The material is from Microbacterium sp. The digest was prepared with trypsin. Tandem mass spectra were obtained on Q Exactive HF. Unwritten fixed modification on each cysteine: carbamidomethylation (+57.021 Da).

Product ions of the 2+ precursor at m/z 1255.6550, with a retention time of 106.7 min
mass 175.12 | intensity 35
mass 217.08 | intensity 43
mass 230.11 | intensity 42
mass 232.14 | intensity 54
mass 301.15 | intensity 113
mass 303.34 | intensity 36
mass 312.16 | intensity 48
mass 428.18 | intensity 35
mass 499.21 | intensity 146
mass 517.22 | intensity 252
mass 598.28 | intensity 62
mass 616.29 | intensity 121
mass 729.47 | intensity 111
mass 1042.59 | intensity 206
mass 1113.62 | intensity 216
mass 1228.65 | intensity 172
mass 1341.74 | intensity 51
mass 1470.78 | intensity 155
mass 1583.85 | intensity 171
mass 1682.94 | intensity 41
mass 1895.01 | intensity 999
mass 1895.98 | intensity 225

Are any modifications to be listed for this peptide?
The answer is no.

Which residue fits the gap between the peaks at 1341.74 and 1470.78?
With a residue mass of 129.04, glutamate (E) matches the gap of 129.04.

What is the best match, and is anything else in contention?
SETQAVPDVIEIDAPTDVVSLVGR - 0.99

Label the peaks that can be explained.
175.12 y1 | 217.08 b2 | 230.11 internal TQ | 232.14 y2 | 301.15 internal TQA | 312.16 internal VPD | 428.18 b4-H2O | 499.21 b5-H2O | 517.22 b5 | 598.28 b6-H2O | 616.29 b6 | 729.47 y7 | 1042.59 y10 | 1113.62 y11 | 1228.65 y12 | 1341.74 y13 | 1470.78 y14 | 1583.85 y15 | 1682.94 y16 | 1895.01 y18

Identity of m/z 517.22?
Identity of m/z 517.22: b5 - the first 5 residues (SETQA), charge 1+.

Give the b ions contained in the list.
b2, b5 and b6.

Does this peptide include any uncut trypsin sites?
Zero missed sites.